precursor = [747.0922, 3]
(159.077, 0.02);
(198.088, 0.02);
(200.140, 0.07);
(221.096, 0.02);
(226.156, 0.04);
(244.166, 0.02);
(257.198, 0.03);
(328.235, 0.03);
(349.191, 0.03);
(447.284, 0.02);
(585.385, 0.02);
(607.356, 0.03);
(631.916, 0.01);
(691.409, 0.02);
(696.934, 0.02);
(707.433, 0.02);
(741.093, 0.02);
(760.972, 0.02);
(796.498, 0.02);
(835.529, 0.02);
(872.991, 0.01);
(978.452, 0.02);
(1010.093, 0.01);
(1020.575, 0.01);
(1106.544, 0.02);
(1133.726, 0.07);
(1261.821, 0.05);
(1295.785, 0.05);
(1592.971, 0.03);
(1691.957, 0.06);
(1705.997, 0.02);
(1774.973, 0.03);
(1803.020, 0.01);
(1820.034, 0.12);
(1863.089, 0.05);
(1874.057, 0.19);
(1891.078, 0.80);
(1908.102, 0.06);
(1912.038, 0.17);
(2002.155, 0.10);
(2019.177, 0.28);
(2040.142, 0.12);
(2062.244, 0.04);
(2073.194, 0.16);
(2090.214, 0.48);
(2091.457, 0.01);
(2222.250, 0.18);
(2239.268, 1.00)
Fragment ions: 221.096 (y2 +AM) | 349.191 (y3 +K) | 978.452 (y9) | 1106.544 (y10 +K) | 1774.973 (y16) | 1912.038 (y17 +H) | 2040.142 (y18 +K) | 1020.575 (y18^2) | 200.140 (b2 +AK) | 328.235 (b3 +K) | 707.433 (b6 +HNK) | 835.529 (b7 +K) | 1133.726 (b10 +GLK) | 1261.821 (b11 +K) | 696.934 (b12^2 +M) | 760.972 (b13^2 +Q) | 1705.997 (b15 +AN) | 1820.034 (b16 +N) | 1891.078 (b17 +A) | 2019.177 (b18 +K) | 1010.093 (b18^2) | 2090.214 (b19 +A) | 447.284 (b4-H2O) | 1803.020 (b16-NH3) | 1874.057 (b17-NH3) | 2002.155 (b18-NH3) | 2073.194 (b19-NH3) | 1863.089 (a17) | 741.093 (p-H2O^3) | 2239.268 (p) | 257.198 (internal KK)
Call: AKKHNKKGLKKMQANNAKAM (almost certain, 99%)
Modifications: none
Chemical formula: C95H171N33O25S2
Monoisotopic mass: 2238.2565 Da
Matched intensity: 86%
Cleavages seen: 14 of 19
Protein: Large ribosomal subunit protein eL29 (RPL29, P47914)

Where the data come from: Taxonomy: Homo sapiens. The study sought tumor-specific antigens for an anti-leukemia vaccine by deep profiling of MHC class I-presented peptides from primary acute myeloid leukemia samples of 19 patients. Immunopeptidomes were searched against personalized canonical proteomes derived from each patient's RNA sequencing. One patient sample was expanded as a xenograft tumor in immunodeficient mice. The sample: material: leukemic blasts; clinical group: acute myeloid leukemia; extract: MHC class I peptides. No protease step here; the peptides were measured undigested. These spectra were measured on Q Exactive HF.